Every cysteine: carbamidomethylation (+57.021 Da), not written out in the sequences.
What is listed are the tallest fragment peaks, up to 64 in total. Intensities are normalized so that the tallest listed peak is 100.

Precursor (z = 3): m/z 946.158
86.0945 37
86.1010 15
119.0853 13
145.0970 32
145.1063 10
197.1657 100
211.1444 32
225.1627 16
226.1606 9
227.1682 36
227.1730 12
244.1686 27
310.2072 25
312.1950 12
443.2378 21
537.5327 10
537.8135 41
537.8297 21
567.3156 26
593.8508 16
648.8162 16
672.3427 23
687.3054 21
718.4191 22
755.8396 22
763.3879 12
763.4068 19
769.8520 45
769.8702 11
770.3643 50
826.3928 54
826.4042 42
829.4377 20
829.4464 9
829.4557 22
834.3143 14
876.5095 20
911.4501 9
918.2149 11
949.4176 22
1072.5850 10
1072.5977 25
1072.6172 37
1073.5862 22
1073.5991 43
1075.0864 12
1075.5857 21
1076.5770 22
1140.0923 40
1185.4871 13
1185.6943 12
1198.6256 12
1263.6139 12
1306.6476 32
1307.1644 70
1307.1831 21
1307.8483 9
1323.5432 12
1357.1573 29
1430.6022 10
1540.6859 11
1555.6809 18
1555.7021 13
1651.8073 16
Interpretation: [Delta:H(2)C(2)]-VVSMDENFHPLNELIPLVYIQDPK, probability 0.40
Observed mass: 2835.452 Da
Annotated peaks: 86.0945 is imm(L/I), 197.1657 is a2, 225.1627 is b2, 244.1686 is y2, 312.1950 is b3, 443.2378 is b4, 567.3156 is internal PLNEL, 687.3054 is b6, 763.4068 is y6, 769.8520 is b13++, 826.3928 is b14++, 876.5095 is y15++, 1072.5977 is y9, 1075.5857 is y18++, 1140.0923 is y19++, 1185.6943 is y10, 1306.6476 is y22++, 1651.8073 is b14

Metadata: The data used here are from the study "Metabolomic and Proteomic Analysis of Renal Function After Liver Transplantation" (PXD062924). The analysed material came from Homo sapiens. Experimental condition: run type: pooled QC; method: iterative MS/MS, 8 µl injection, HSA/immunoglobulin depleted. Protein digestion was performed with trypsin. Which fragmentation method? CID.